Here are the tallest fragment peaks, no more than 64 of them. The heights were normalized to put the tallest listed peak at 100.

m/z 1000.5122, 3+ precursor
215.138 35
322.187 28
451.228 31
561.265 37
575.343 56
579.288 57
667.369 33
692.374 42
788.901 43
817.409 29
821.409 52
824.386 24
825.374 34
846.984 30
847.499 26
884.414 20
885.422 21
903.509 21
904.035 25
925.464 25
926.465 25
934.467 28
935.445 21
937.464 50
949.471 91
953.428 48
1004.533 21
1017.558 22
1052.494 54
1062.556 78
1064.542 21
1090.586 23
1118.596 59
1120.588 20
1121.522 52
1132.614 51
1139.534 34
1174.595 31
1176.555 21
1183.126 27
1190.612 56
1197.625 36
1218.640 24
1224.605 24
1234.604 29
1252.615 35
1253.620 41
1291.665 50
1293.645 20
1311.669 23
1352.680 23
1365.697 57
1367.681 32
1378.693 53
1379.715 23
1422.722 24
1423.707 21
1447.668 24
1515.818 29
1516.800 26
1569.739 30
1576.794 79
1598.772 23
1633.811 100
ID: PAPSNQTEQVSLLGPTSTQIQEIQEFR isolated at M+1, good
PTMs: none | Chemical formula: C129H208N36O46 | Precursor neutral mass: 2998.515 Da (M+1 peak)
Assignments: 322.19 = y2 | 451.23 = y3 | 579.29 = y4 | 692.37 = y5 | 821.41 = y6 | 949.47 = y7 | 1062.56 = y8 | 1190.61 = y9 | 1291.67 = y10 | 1378.69 = y11 | 1576.79 = y13 | 788.90 = y13 2+ | 1633.81 = y14 | 817.41 = y14 2+ | 825.37 = b8 | 953.43 = b9 | 1052.49 = b10 | 1139.53 = b11 | 1252.62 = b12 | 1365.70 = b13 | 1422.72 = b14 | 1121.52 = b11-H2O | 1234.60 = b12-H2O | 1253.62 = b12 isotope

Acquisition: Sample origin: Nasonia vitripennis. Digested with trypsin. Instrument of acquisition: Q Exactive HF.